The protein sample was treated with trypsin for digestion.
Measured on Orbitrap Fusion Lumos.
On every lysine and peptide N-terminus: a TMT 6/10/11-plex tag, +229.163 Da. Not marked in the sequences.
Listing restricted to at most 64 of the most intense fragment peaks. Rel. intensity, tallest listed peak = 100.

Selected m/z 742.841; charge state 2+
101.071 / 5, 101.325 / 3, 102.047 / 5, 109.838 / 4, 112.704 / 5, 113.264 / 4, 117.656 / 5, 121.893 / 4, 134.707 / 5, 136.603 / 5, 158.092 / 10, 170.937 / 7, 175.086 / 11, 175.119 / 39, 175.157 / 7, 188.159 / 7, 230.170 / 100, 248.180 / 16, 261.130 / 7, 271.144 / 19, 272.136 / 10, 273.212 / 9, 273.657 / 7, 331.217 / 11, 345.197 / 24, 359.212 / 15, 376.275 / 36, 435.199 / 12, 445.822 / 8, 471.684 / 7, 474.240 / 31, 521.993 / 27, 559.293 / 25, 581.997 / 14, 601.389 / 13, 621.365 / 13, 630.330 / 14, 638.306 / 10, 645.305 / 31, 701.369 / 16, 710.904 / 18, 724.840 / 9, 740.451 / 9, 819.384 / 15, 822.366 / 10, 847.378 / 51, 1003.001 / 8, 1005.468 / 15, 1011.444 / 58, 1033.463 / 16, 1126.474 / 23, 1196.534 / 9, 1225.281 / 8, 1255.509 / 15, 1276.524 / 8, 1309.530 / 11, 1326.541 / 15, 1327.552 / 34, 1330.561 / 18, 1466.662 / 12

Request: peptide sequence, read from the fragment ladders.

A precursor at m/z 742.841 with charge 2+ means a neutral mass of 1483.667 Da.

Series: y; read from: C-terminus; start: water plus a proton (19.018):
y1 175.119: +156.101 = R
y? 638.306: +463.187 = residues not identified by this step
y? 1011.444: +373.138 = residues not identified by this step
y? 1126.474: +115.030 = D
Gap between the last y ion and the whole peptide (MH+): 358.20 = E with the terminal +229.16

b series, N-terminal end first, starting from the mass of a proton (1.007):
b1 359.212: +358.205 = E with the terminal +229.16
b2 474.240: +115.028 = D
b? 645.305: +171.065 = tentatively G + N, order unknown
b? 847.378: +202.073 = tentatively A + M, or C + V, or D + S, order unknown
b? 1033.463: +186.085 = W
b? 1196.534: +163.071 = Y
(MH+ - H2O) less the final b ion: 270.13 = tentatively N + R, order unknown

Given the precursor mass, the b ion at 1196.534 and the y ion at 175.119 break bonds that are 114.03 apart: N

From these steps alone: ED[171.065 Da][202.073 Da]WYNR.

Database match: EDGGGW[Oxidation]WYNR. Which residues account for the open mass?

- GGG: calculated 171.064, observed 171.065
- W[Oxidation]: calculated 202.074, observed 202.073
Its calculated mass is 1483.668 Da, and the precursor gives 1483.667.

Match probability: 90%
Matched peaks:
175.119 y1+ +R
638.306 y4+ +WYN
1011.444 y8+
1126.474 y9+ +D
359.212 b1+ +E
474.240 b2+ +D
645.305 b5+ +GGG
847.378 b6+ +W[Oxidation]
1033.463 b7+ +W
1196.534 b8+ +Y
158.092 y1-NH3+
272.136 y2-NH3+
435.199 y3-NH3+
331.217 a1+
819.384 a6+
1005.468 a7+
230.170 intact tag